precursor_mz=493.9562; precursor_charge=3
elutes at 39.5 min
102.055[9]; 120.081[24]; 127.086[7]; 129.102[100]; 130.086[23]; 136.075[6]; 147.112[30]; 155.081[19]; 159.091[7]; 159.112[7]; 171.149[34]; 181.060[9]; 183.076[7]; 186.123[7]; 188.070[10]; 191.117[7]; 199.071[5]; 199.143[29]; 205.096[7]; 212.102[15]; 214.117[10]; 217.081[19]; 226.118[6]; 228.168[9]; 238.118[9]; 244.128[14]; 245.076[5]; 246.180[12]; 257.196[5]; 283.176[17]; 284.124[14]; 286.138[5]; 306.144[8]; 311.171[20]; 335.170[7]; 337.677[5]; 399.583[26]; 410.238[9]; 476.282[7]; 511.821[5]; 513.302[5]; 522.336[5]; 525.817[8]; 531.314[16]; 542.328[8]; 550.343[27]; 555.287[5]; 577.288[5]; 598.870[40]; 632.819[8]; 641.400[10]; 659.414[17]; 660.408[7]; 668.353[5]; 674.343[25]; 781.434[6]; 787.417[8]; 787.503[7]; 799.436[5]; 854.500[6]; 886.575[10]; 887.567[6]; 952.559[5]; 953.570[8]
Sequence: (pyro)-QATPGGVVKKGEVVK
Estimated confidence: almost certain
Other possibilities: n/a
Elemental formula: C66H114N18O20
Matched intensity: 53%
Species: Bacillus subtilis
Measured neutral mass: 1478.847 Da
Order not fixed by the main ion series: Q1-A2, G5-V7, G11-V13
Peaks accounted for:
102.055[9] <E immonium>; 120.081[24] <?>; 127.086[7] <?>; 129.102[100] <y1-H2O>; 130.086[23] <y1-NH3>; 136.075[6] <?>; 147.112[30] <y1>; 155.081[19] <a2>; 159.091[7] <?>; 159.112[7] <?>; 171.149[34] <?>; 181.060[9] <?>; 183.076[7] <b2>; 186.123[7] <?>; 188.070[10] <?>; 191.117[7] <?>; 199.071[5] <?>; 199.143[29] <?>; 205.096[7] <?>; 212.102[15] <internal PGG>; 214.117[10] <internal GGV>; 217.081[19] <?>; 226.118[6] <?>; 228.168[9] <y2-H2O>; 238.118[9] <?>; 244.128[14] <?>; 245.076[5] <?>; 246.180[12] <y2>; 257.196[5] <?>; 283.176[17] <?>; 284.124[14] <b3>; 286.138[5] <internal GEV>; 306.144[8] <?>; 311.171[20] <internal PGGV>; 335.170[7] <?>; 337.677[5] <?>; 399.583[26] <y12+++>; 410.238[9] <internal PGGVV>; 476.282[7] <?>; 511.821[5] <?>; 513.302[5] <y5-H2O>; 522.336[5] <?>; 525.817[8] <?>; 531.314[16] <y5>; 542.328[8] <?>; 550.343[27] <y11++>; 555.287[5] <?>; 577.288[5] <?>; 598.870[40] <y12++>; 632.819[8] <?>; 641.400[10] <y6-H2O>; 659.414[17] <y6>; 660.408[7] <?>; 668.353[5] <?>; 674.343[25] <?>; 781.434[6] <?>; 787.417[8] <?>; 787.503[7] <y7>; 799.436[5] <?>; 854.500[6] <?>; 886.575[10] <y8>; 887.567[6] <?>; 952.559[5] <?>; 953.570[8] <?>

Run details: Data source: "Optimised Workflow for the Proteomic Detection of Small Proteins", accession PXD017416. Sample organism: Bacillus subtilis subsp. subtilis str. 168. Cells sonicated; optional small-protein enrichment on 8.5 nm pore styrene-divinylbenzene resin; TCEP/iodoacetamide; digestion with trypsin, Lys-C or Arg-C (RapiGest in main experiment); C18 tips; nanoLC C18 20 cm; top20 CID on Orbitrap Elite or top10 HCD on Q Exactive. Sample details: strain: 168 trp+; material: cells (intracellular proteins); extract: Lys-C digest; method: Q Exactive, HCD. The enzyme used for digestion was trypsin. Fragmented using HCD.